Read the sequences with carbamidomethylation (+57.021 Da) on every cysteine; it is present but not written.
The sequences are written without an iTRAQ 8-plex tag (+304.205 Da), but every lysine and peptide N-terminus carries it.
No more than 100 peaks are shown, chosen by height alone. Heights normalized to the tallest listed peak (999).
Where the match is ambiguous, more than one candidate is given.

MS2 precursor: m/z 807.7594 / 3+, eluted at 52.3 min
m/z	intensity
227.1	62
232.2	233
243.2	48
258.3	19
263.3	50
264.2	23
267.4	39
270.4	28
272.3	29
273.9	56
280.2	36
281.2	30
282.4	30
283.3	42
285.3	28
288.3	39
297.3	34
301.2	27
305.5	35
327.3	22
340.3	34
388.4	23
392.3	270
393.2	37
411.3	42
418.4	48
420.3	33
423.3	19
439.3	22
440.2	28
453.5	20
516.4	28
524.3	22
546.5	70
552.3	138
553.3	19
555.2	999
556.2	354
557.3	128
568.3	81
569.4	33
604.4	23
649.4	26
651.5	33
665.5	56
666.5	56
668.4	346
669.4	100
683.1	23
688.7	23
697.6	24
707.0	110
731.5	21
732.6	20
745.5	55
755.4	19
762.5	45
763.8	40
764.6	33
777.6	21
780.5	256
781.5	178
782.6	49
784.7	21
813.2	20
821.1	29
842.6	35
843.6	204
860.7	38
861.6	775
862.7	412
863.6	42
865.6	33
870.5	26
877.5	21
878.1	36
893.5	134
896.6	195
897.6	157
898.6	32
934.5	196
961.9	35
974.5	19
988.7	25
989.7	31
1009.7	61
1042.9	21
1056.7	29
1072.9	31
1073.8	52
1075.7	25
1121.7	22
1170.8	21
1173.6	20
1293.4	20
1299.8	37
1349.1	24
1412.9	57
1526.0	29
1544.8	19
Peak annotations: 232.2 y2; 392.3 y3; 393.2 y3+i; 418.4 b1; 546.5 b2; 555.2 y4; 556.2 y4+i; 668.4 y5; 669.4 y5+i; 707.0 b10^2; 745.5 b4-NH3; 762.5 b4; 781.5 y6; 782.6 y6+i; 821.1 b12^2; 843.6 b5-H2O; 861.6 b5; 862.7 b5+i; 877.5 b13^2; 896.6 y7; 934.5 b14^2; 1009.7 y8; 1073.8 b7; 1170.8 b8; 1299.8 b9; 1412.9 b10; 1526.0 b11
Best hit: LQESVPDPELIDLIYCGR [firm, 99%]
Modified residues: only the fixed ones | Precursor error: -0.0 ppm | Backbone bonds with an ion: 14 of 17 | Source protein: Ubiquitin-like 7 (Ubl7, A0A8I5ZWS3) | Location: 74-91 | Neutral mass: 2420.256 Da

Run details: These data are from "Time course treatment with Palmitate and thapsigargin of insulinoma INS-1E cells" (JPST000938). Source species: Rattus rattus. The proteins were cleaved with trypsin. MS2 spectra: CID, acquired on LTQ Orbitrap Velos. Fragments were measured at unit resolution, so match them within 0.5 m/z.